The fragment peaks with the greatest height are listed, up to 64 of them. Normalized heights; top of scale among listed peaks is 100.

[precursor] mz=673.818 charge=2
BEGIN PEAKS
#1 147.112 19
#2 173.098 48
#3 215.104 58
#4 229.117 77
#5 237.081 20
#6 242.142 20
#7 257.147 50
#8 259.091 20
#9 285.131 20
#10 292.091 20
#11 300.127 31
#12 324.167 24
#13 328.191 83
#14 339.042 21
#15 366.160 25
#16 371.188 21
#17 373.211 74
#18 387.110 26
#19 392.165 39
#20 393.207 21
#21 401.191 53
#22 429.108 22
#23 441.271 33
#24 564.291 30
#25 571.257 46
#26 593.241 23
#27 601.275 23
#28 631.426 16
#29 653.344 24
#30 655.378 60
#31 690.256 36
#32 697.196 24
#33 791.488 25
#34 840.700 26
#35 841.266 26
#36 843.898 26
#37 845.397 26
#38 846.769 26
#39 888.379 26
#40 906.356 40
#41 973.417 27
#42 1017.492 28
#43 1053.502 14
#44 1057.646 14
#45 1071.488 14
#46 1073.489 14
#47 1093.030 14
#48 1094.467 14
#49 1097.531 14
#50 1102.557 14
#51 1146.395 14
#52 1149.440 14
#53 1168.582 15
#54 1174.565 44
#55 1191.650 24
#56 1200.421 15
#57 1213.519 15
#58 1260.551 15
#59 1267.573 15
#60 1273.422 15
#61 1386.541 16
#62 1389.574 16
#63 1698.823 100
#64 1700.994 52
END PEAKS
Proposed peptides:
#1 DVIITDSSDPMGP	99%
Theoretical neutral mass: 1345.6071 Da
Intensity explained: 25%
Bonds covered: 6 of 12
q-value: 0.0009
From protein: Spermidine synthase (SRM, P19623)
Observed mass: 1345.621 Da
Stretches of unproven order: D1-V2, T5-D6, S7-D9, P10-M11, G12-P13
Annotation: y2 +GP = 173.098 | y4 +PM = 401.191 | y7 +SSD = 690.256 | y9 +TD = 906.356 | b2 +DV = 215.104 | b3 +I = 328.191 | b4 +I = 441.271 | b11 = 1174.565 | y9-H2O = 888.379 | b12-H2O = 1213.519 | internal-SDP = 300.127

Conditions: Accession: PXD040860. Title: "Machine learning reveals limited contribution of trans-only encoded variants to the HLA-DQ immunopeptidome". organism=Homo sapiens. Conditions of this sample: run type: fraction series; strain: IHW09063; material: HLA-homozygous B lymphoblastoid cells; medium: RPMI with 15% fetal bovine serum and sodium pyruvate; extract: HLA-DQ-bound peptides (SPVL3 antibody affinity eluate); fraction: RP-HPLC fraction 20. The analysis was done without digesting the sample with a protease. Mass spectrometer: TripleTOF 5600.